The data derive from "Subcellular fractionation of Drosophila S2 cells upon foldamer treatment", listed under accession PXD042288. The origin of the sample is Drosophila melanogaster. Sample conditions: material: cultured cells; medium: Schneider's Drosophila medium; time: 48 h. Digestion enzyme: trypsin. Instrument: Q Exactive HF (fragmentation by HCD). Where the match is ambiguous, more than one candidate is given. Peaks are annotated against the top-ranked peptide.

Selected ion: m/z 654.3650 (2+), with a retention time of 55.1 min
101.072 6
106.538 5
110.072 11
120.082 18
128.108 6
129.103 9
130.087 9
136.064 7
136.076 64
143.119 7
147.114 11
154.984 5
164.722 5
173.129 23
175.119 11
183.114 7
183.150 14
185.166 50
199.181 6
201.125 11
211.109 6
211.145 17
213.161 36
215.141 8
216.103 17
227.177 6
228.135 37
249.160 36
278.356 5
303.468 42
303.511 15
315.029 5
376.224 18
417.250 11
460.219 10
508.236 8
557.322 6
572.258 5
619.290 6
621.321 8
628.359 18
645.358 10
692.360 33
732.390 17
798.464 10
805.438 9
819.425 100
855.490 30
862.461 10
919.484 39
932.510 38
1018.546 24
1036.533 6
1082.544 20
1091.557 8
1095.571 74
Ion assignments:
y1	175.119
y3	417.250
y5	645.358
y6	732.390
y7	819.425
y8	932.510
y9	1095.571
b2	213.161
b3	376.224
a2	185.166
internal IS-28	173.129
internal IS-18	183.114
internal IS	201.125
imm(Y)	136.076
Rank 1: LVYISSLDELR - confident
Theoretical neutral mass: 1306.7133 Da; Precursor error: +1.7 ppm; Share of listed intensity explained: 45%; Bond coverage: 7 of 10; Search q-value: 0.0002; Protein match: Rho GTPase-activating protein 68F (RhoGAP68F, Q9VTU3); Order not fixed by the main ion series: L1-V2, L7-D8, E9-L10
Further peaks fit a co-eluting peptide: LNYGGIALM[Oxidation]WR [z=2] - b2 228.135, y3 508.236, y4 621.321, y5 692.360, y6 805.438, y7 862.461, y8 919.484, y9 1082.544